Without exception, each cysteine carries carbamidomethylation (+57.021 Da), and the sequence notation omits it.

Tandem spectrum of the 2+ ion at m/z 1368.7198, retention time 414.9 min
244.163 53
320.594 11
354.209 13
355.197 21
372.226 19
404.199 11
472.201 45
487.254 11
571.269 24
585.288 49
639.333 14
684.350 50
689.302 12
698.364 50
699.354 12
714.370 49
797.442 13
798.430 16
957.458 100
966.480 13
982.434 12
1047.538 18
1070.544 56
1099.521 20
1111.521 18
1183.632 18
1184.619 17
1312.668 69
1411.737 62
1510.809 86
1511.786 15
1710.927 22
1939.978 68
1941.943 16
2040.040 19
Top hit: IIDEGGLVNDSIVVELINENLDQPK [99%]
Molecular formula: C119H198N30O43
Calculated mass: 2735.4229 Da
Precursor mass error: +0.8 ppm
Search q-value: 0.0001
Protein match: Adenylate kinase (TRIADDRAFT_50996, B3SA53)
Location: 71-95
Neutral mass: 2735.425 Da
Explained peaks: 244.163 = y2, 355.197 = y3-NH3, 372.226 = y3, 472.201 = internal-ENLD, 487.254 = y4, 585.288 = b6, 698.364 = b7, 714.370 = y6, 797.442 = b8, 957.458 = y8, 1070.544 = y9, 1183.632 = y10, 1312.668 = y11, 1411.737 = y12, 1510.809 = y13, 1710.927 = y15, 1939.978 = y17

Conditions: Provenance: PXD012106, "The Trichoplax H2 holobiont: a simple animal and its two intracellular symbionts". Source species: Trichoplax sp. H2. Recorded for this sample: material: whole animals. Proteins were subjected to digestion with trypsin. Setup: Q Exactive, HCD.